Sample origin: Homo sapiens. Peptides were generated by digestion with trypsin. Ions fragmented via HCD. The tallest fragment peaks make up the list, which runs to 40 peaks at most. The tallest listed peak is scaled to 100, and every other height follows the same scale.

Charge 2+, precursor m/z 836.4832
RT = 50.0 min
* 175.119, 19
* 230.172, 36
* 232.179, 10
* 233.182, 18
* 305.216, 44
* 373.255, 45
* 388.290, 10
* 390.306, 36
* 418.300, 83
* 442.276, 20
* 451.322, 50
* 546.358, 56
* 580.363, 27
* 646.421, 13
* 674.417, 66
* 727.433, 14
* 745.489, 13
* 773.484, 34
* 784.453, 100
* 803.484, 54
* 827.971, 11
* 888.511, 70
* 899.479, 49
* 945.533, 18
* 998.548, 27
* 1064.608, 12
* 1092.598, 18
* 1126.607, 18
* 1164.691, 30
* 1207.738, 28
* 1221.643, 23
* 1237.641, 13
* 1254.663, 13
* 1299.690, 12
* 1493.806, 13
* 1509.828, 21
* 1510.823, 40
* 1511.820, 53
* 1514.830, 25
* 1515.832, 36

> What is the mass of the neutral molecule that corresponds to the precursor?
Multiplying (m/z − 1.00728) by 2 gives a neutral mass of 1670.952 Da.

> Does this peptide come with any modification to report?
Yes, it is modified: a TMTpro tag on the N-terminus and a TMTpro tag on K9.

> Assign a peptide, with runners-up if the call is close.
[+304.2071]-LQQVDGFEK[+304.2071]
Posterior probability: 0.99

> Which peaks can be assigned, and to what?
451.322 → y1
580.363 → y2
727.433 → y3
784.453 → y4
899.479 → y5
998.548 → y6
1126.607 → y7
1254.663 → y8
418.300 → b1
546.358 → b2
674.417 → b3
773.484 → b4
888.511 → b5
945.533 → b6
1092.598 → b7
1221.643 → b8
1237.641 → y8-NH3
390.306 → a1
646.421 → a3
745.489 → a4
1064.608 → a7
827.971 → p-NH3 2+
305.216 → cleaved tag

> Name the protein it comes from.
rRNA N(6)-adenosine-methyltransferase METTL5 (METTL5, Q9NRN9), residues 13 to 21.